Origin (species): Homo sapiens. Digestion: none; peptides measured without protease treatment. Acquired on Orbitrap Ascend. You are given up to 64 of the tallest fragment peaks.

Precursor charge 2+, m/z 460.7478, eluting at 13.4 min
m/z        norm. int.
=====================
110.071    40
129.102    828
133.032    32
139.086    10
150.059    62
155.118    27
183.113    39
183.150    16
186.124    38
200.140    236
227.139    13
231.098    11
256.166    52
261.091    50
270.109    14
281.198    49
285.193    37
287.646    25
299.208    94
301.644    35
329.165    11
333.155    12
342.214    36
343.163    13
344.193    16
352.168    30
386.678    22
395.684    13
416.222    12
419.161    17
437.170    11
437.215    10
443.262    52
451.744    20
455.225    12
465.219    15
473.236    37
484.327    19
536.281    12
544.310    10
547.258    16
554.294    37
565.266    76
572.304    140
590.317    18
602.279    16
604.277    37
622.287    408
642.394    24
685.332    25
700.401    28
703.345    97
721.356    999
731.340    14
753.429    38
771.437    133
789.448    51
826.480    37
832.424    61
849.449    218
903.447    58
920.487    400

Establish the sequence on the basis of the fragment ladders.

The precursor has m/z 460.7478 and charge 2+, which gives a neutral mass of 919.481 Da.

The y series is read from the C-terminus and starts from water plus a proton (19.018):
y1 150.059: +131.041 = M
y 437.170: +287.111 = a mass that would fit T + W
y 565.266: +128.096 = K
y 622.287: +57.021 = G
y 721.356: +99.069 = V
y 849.449: +128.093 = K
Mass difference, last y ion to MH+: 71.04 = A

b ions in order from the N-terminus, measured from a proton (1.007):
b2 200.140: +199.133 = a mass that would fit A + K
b3 299.208: +99.068 = V
b5 484.327: +185.119 = a mass that would fit G + K
b7 642.394: +158.067 = a mass that would fit A + S, or G + T
b8 771.437: +129.043 = E
The last b ion falls 131.04 short of MH+ minus water, which corresponds to M

Reading, N- to C-terminus: AKVGK<158.067>EM (unresolved stretches are given as masses).

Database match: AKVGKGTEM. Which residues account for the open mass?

Gap 158.067 -> GT (158.069)
Calculated mass 919.480 Da; observed 919.481 Da.

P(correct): 0.99
Peaks accounted for: 150.059: y1+ +M, 437.170: y4+ +GTE, 565.266: y5+ +K, 622.287: y6+ +G, 721.356: y7+ +V, 849.449: y8+ +K, 200.140: b2+ +AK, 299.208: b3+ +V, 484.327: b5+ +GK, 642.394: b7+ +GT, 771.437: b8+ +E, 261.091: y2-H2O+, 419.161: y4-H2O+, 547.258: y5-H2O+, 604.277: y6-H2O+, 703.345: y7-H2O+, 832.424: y8-NH3+, 416.222: y8-H2O++, 183.113: b2-NH3+, 281.198: b3-H2O+, 753.429: b8-H2O+, 451.744: prec-H2O++, 920.487: prec+, 186.124: int. GK, 231.098: int. TE, 285.193: int. KVG, 342.214: int. VGKG, 344.193: int. GKGT